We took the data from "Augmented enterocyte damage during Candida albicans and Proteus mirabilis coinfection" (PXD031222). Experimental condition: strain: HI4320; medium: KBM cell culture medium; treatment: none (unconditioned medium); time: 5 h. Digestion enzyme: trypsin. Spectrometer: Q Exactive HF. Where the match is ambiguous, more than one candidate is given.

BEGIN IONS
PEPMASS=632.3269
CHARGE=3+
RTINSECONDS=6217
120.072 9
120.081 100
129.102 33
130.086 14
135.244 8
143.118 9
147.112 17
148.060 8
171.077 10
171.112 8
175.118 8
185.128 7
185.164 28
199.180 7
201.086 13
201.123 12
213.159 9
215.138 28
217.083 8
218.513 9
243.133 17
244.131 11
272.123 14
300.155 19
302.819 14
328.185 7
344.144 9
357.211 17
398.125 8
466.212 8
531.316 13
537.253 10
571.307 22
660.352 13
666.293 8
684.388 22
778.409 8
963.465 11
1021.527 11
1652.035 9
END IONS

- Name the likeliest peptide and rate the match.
  KDIDVLFTDSTEAEAIK
Est. probability: 0.99

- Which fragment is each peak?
  immonium F	120.081
y_1-H2O	129.102
y_1-NH3	130.086
y_1	147.112
internal AI	185.128
internal VL-CO	185.164
internal EA	201.086
internal VL	213.159
internal TD	217.083
b_2	244.131
internal AEA	272.123
internal IDV	328.185
internal DID	344.144
b_3	357.211
y_5	531.316
b_5	571.307
y_6	660.352
b_6	684.388
y_9	963.465